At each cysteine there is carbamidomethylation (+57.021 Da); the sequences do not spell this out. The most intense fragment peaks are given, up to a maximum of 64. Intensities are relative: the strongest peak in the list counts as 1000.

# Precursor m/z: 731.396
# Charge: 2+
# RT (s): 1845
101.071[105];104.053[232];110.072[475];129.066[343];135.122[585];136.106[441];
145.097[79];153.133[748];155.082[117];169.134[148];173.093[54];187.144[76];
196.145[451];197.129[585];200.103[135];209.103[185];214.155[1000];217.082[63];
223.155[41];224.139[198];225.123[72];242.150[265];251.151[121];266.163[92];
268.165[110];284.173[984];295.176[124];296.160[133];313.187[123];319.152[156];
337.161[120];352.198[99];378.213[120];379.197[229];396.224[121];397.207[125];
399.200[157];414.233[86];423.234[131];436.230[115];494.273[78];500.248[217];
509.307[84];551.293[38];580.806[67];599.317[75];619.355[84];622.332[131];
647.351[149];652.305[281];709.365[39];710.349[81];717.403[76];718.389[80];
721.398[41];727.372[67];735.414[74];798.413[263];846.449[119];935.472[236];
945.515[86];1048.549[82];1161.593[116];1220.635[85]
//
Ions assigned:
a1 101.071
M immonium 104.053
H immonium 110.072
y1-H2O 135.122
y1-NH3 136.106
int AT-CO 145.097
y1 153.133
int AT-H2O 155.082
int AT 173.093
int AQ 200.103
int HA 209.103
a2 214.155
int TD 217.082
int LH-CO 223.155
b2-H2O 224.139
b2-NH3 225.123
b2 242.150
int LH 251.151
y2-H2O 266.163
y2 284.173
b3-H2O 295.176
b3-NH3 296.160
b3 313.187
int HAQ 337.161
int TLH 352.198
b4-H2O 396.224
b4-NH3 397.207
y3 399.200
b4 414.233
b8-H2O(2+) 423.234
int HAQV 436.230
y4 500.248
b5-H2O 509.307
b11-H2O(2+) 580.806
y5 599.317
b6-NH3 647.351
y6-H2O 709.365
y6-NH3 710.349
b7-H2O 717.403
b7-NH3 718.389
y6 727.372
b7 735.414
y7 798.413
b8-NH3 846.449
y8 935.472
b9-NH3 945.515
y9 1048.549
b11-NH3 1161.593
y11 1220.635
Possible peptides:
1) QIATLHAQVTDMK(+6.02): secure, 99%
Modifications: a heavy SILAC label on K13
Elemental formula: C56[13C]6H106N18O20S
Calculated mass: 1460.7753 Da
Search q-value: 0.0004
Protein match: Myosin-9 (Myh9, Q8VDD5)
Organism: Mus musculus
Observed mass: 1460.777 Da
Order not fixed by the main ion series: Q1-I2

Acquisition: Sample species: Mus musculus. Recorded for this sample: treatment: germ-free. Digestion was done with trypsin. Fragment ions were generated by HCD.